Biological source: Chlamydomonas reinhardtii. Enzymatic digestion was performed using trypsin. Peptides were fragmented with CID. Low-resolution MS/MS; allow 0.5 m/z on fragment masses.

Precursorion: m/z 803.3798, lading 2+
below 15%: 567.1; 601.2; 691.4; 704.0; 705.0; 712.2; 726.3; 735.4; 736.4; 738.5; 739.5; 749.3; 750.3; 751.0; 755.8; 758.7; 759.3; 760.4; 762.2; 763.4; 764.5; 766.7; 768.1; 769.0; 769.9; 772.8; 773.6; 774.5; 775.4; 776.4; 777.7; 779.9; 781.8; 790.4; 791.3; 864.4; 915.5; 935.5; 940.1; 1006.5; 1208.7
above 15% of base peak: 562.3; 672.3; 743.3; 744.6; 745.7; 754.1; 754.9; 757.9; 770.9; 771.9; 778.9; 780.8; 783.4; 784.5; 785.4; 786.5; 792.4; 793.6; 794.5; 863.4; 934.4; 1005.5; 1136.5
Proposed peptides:
1. AQQAAMAAATESEQAK (prob. 0.99)
Modifications: none
Molecular formula: C64H108N20O26S
Calculated monoisotopic mass: 1604.7464 Da
Error: -0.9 ppm
Intensity explained: 26%
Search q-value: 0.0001
Protein: Kinesin-like protein (CHLRE_03g145107v5, A0A2K3DV85)
Residues: 320-335
Residues the ladder does not order: Q3-A5, S12-K16
Assignments: 562.3 = y5+, 601.2 = b6+, 672.3 = b7+, 691.4 = y6+, 704.0 = y14++, 743.3 = b8+, 768.1 = y15++, 775.4 = y7-NH3+, 792.4 = y7+, 863.4 = y8+, 864.4 = y8+ isotope, 915.5 = b10+, 934.4 = y9+, 935.5 = y9+ isotope, 1005.5 = y10+, 1006.5 = y10+ isotope, 1136.5 = y11+